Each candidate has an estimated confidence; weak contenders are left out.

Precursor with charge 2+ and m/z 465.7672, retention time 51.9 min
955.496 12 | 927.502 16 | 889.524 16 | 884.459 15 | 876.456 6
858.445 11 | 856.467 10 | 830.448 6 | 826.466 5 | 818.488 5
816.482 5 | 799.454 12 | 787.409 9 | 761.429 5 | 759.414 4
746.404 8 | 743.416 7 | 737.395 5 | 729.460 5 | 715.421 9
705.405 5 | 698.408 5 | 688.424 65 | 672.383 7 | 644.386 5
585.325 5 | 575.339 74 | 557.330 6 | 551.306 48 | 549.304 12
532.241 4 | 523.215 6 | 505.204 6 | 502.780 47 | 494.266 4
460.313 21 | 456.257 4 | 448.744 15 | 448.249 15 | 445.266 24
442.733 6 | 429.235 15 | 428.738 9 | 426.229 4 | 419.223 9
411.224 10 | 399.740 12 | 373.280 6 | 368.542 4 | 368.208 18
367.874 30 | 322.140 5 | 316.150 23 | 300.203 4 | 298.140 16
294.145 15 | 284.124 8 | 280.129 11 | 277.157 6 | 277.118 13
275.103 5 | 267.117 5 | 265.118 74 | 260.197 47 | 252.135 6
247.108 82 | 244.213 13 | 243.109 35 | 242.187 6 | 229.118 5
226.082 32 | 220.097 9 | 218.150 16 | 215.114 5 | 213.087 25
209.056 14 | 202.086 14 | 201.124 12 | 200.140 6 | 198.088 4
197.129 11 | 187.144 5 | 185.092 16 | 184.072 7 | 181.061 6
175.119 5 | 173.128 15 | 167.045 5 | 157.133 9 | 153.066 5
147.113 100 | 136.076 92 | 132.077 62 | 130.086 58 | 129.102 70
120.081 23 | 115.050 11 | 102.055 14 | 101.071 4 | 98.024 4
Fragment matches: [(101.071, "Imm-Q"), (129.102, "y1-H2O"), (130.086, "y1-NH3"), (147.113, "y1"), (215.114, "a2"), (226.082, "b2-NH3"), (242.187, "y2-H2O"), (243.109, "b2"), (260.197, "y2"), (298.140, "internal IDS-H2O"), (316.150, "internal IDS"), (373.280, "y3"), (399.740, "y7-H2O++"), (429.235, "internal IDSI"), (460.313, "y4"), (557.330, "y5-H2O"), (575.339, "y5"), (688.424, "y6"), (799.454, "y7-NH3"), (816.482, "y7")]
Peptide: NQIDSILK [confident]
Modifications: none
Elemental formula: C40H71N11O14
Monoisotopic mass: 929.5182 Da
Precursor mass error: +1.8 ppm
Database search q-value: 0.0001
Protein: LIM zinc finger domain containing protein (EHI_161940, C4M6N7)
Residues: 127-134
Precursor neutral mass: 929.520 Da
Looks chimeric with: EYPDALRPSFAK, charge 3, m/z 465.24; its peaks: y2 218.150, y5 549.304, y6 705.405, y7 818.488, y8 889.524

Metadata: The origin of the sample is Entamoeba histolytica HM-1:IMSS. The protein sample was treated with trypsin for digestion. Tandem mass spectra were obtained on Orbitrap Fusion Lumos.